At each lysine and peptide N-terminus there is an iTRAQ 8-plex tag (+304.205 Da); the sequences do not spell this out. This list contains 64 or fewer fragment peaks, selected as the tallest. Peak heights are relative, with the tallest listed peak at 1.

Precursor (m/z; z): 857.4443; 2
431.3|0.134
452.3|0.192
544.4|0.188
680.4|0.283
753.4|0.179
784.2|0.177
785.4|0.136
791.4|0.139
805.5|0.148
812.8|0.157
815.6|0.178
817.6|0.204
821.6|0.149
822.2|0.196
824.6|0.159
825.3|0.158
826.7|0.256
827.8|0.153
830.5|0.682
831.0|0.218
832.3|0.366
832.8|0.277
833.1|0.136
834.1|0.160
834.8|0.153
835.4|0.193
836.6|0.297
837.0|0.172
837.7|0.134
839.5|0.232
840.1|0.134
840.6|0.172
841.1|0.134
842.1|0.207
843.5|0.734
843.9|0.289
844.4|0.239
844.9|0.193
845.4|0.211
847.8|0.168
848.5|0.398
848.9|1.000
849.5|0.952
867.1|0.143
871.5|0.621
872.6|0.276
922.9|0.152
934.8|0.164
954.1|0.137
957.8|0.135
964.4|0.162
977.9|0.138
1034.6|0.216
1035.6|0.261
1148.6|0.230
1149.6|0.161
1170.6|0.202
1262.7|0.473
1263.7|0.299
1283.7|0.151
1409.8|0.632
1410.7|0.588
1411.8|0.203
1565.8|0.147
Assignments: 431.3 is y4 | 452.3 is b1 | 544.4 is y5 | 680.4 is b3 | 815.6 is a4 | 843.5 is b4 | 848.5 is precursor-H2O 2+ | 871.5 is y8 | 872.6 is y8 13C | 1034.6 is y9 | 1148.6 is y10 | 1149.6 is y10 13C | 1170.6 is b7 | 1262.7 is y11 | 1263.7 is y11 13C | 1283.7 is b8
Proposed peptides:
1. FNNYPMVLGAQR [very strong, 99%]
Mods: only the fixed ones
Precursor error: -13.7 ppm
Intensity explained: 29%
Bonds covered: 6 of 11
Protein: E3 ubiquitin-protein ligase TRIM21 (Trim21, D4ACF2)
Organism: Rattus norvegicus
Order taken from the database: P5-V7, G9-R12

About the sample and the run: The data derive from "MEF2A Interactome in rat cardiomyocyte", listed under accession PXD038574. The sample was obtained from Rattus norvegicus. Sample details: strain: Sprague Dawley; material: primary neonatal cardiomyocytes; treatment: anti-Flag immunoprecipitation; medium: DMEM/F12 with 10% fetal bovine serum; mixed conditions: 3 Flag-MEF2A transfected and 3 non-transfected control IPs. The peptides come from proteins digested with trypsin. The mass spectrometer used was Orbitrap Fusion, with CID as the fragmentation method. Fragment m/z values are accurate only to about 0.5.